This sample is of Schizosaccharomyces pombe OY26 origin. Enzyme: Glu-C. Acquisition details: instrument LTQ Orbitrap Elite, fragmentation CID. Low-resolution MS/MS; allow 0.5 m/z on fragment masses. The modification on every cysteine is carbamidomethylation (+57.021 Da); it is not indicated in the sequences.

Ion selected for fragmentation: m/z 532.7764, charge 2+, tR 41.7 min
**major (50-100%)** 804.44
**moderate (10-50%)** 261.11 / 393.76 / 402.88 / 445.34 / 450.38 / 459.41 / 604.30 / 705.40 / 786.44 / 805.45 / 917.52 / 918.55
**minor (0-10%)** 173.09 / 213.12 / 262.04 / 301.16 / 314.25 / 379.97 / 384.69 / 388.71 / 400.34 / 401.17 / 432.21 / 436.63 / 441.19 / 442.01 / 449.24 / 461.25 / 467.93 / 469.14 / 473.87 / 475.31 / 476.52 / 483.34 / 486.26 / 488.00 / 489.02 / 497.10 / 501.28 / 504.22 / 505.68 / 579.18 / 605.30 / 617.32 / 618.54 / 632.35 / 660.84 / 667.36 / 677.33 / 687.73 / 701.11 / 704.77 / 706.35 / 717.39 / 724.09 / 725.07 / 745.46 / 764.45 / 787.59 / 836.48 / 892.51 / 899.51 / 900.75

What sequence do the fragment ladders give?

Precursor m/z = 532.7764, charge = 2+, neutral mass = 1063.538 Da.

y-ion ladder, read starting at the C-terminus, from H2O plus a proton (19.018):
y2 261.11: +242.09 = a gap that fits E + L/I, or K/Q + N (order open)
y4 461.25: +200.14 = a gap that fits A + E, or L/I + S, or T + V (order open)
y? 764.45: +303.20 = a gap that fits F + R, or M(+15.99) + R (order open)
y? 892.51: +128.06 = K/Q
Interval from the last y ion to the full peptide (MH+): 172.04 = a gap that fits A + T, or D + G (order open)

The b series goes from the N-terminus, and its starting value is a proton (1.007):
b2 173.09: +172.08 = a gap that fits A + T, or D + G (order open)
b3 301.16: +128.07 = K/Q
b5 475.31: +174.15 = tentatively S + S
b6 604.30: +128.99 = E
b7 705.40: +101.10 = T
b8 804.44: +99.04 = V
b9 917.52: +113.08 = L/I
Last b ion to MH+ minus water: 129.01 = E

Together the steps give <172.08>(K/Q)<174.15>ETVLE, with each open stretch written as its mass. Mass does not tell L from I, so L stands for either.

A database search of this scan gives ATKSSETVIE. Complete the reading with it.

172.08: AT, 172.085 by calculation
174.15: SS, 174.064 by calculation
Its calculated mass is 1063.540 Da, and the precursor gives 1063.538.

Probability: 0.99
Explained peaks: 261.11 (y2); 461.25 (y4); 764.45 (y7); 892.51 (y8); 173.09 (b2); 301.16 (b3); 475.31 (b5); 604.30 (b6); 705.40 (b7); 804.44 (b8); 402.88 (b8(2+)); 917.52 (b9); 459.41 (b9(2+)); 786.44 (b8-H2O); 393.76 (b8-H2O(2+)); 899.51 (b9-H2O); 450.38 (b9-H2O(2+)); 605.30 (b6 iso1); 706.35 (b7 iso1); 787.59 (b8-H2O iso1); 805.45 (b8 iso1); 918.55 (b9 iso1)